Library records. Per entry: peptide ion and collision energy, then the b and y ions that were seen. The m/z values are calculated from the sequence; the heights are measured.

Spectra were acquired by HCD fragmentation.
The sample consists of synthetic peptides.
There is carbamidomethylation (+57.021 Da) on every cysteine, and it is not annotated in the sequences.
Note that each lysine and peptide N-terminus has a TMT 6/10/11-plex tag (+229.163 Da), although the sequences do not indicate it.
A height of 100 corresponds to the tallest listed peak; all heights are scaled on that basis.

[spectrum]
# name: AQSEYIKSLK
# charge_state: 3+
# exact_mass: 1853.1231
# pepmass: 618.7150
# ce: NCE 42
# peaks
* 301.207 -> 57 (b1)
* 376.276 -> 100 (y1)
* 429.266 -> 39 (b2)
* 467.328 -> 12 (y4++)
* 489.360 -> 26 (y2)
* 516.298 -> 12 (b3)
* 523.871 -> 11 (y5++)
* 576.392 -> 59 (y3)
* 605.402 -> 16 (y6++)
* 639.877 -> 16 (b7++)
* 645.341 -> 57 (b4)
* 683.393 -> 19 (b8++)
* 713.440 -> 17 (y8++)
* 739.935 -> 7 (b9++)
* 777.469 -> 12 (y9++)
* 808.404 -> 47 (b5)
* 921.488 -> 24 (b6)
* 933.650 -> 15 (y4)
* 1046.734 -> 4 (y5)

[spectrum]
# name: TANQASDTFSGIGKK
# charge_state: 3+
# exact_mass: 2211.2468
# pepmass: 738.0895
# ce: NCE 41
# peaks
* 331.218 -> 59 (b1)
* 367.270 -> 5 (y2++)
* 376.276 -> 52 (y1)
* 395.781 -> 18 (y3++)
* 402.255 -> 48 (b2)
* 452.323 -> 6 (y4++)
* 480.834 -> 19 (y5++)
* 516.298 -> 76 (b3)
* 524.350 -> 22 (y6++)
* 597.884 -> 13 (y7++)
* 644.357 -> 90 (b4)
* 648.408 -> 46 (y8++)
* 705.922 -> 7 (y9++)
* 715.394 -> 64 (b5)
* 733.534 -> 12 (y2)
* 749.438 -> 12 (y10++)
* 784.956 -> 13 (y11++)
* 790.555 -> 74 (y3)
* 848.985 -> 6 (y12++)
* 903.639 -> 14 (y4)
* 906.007 -> 5 (y13++)
* 917.453 -> 100 (b7)
* 941.525 -> 6 (y14++)
* 960.661 -> 40 (y5)
* 1018.500 -> 30 (b8)
* 1047.693 -> 53 (y6)
* 1165.569 -> 14 (b9)
* 1194.761 -> 17 (y7)
* 1252.601 -> 12 (b10)
* 1295.809 -> 15 (y8)
* 1309.622 -> 24 (b11)
* 1410.836 -> 13 (y9)
* 1422.706 -> 10 (b12)
* 1497.868 -> 16 (y10)
* 1568.905 -> 11 (y11)

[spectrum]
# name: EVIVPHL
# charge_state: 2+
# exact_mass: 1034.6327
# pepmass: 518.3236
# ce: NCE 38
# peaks
* 269.161 -> 27 (y2)
* 359.213 -> 13 (b1)
* 366.214 -> 30 (y3)
* 452.776 -> 5 (b6++)
* 458.281 -> 42 (b2)
* 571.365 -> 97 (b3)
* 670.434 -> 100 (b4)
* 767.486 -> 1 (b5)

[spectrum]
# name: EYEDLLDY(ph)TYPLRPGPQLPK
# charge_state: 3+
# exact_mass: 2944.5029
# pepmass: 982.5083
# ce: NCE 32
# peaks
* 359.213 -> 21 (b1)
* 376.276 -> 41 (y1)
* 473.328 -> 58 (y2)
* 483.303 -> 18 (y7++)
* 522.276 -> 13 (b2)
* 561.353 -> 27 (y8++)
* 586.413 -> 11 (y3)
* 651.319 -> 15 (b3)
* 666.422 -> 100 (y10++)
* 766.346 -> 47 (b4)
* 811.524 -> 15 (y5)
* 879.430 -> 21 (b5)
* 919.992 -> 70 (y13++)
* 965.598 -> 38 (y7)
* 977.505 -> 27 (y14++)
* 990.963 -> 33 (b13++)
* 992.514 -> 20 (b6)
* 1034.047 -> 22 (y15++)
* 1090.590 -> 26 (y16++)
* 1107.541 -> 34 (b7)
* 1148.103 -> 12 (y17++)
* 1237.098 -> 13 (b18++)

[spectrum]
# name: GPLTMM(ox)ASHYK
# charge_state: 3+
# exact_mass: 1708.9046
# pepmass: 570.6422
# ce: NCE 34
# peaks
* 287.192 -> 7 (b1)
* 338.703 -> 47 (y3++)
* 376.276 -> 52 (y1)
* 382.219 -> 17 (y4++)
* 417.737 -> 7 (y5++)
* 491.255 -> 6 (y6++)
* 497.328 -> 13 (b3)
* 539.339 -> 100 (y2)
* 586.294 -> 6 (b9++)
* 598.376 -> 39 (b4)
* 607.299 -> 6 (y8++)
* 676.398 -> 36 (y3)
* 729.417 -> 35 (b5)
* 763.430 -> 20 (y4)
* 834.467 -> 12 (y5)
* 876.452 -> 10 (b6)
* 947.489 -> 10 (b7)
* 1034.521 -> 7 (b8)

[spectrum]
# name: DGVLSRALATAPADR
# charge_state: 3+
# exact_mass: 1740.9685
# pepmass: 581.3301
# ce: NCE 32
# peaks
* 175.119 -> 93 (y1)
* 345.197 -> 16 (b1)
* 429.256 -> 28 (b6++)
* 458.236 -> 16 (y4)
* 464.774 -> 6 (b7++)
* 501.287 -> 9 (b3)
* 521.316 -> 7 (b8++)
* 529.273 -> 9 (y5)
* 556.835 -> 9 (b9++)
* 607.359 -> 18 (b10++)
* 614.371 -> 11 (b4)
* 630.321 -> 18 (y6)
* 642.877 -> 45 (b11++)
* 699.397 -> 35 (y14++)
* 701.358 -> 16 (y7)
* 726.922 -> 16 (b13++)
* 784.436 -> 100 (b14++)
* 814.442 -> 10 (y8)
* 885.479 -> 15 (y9)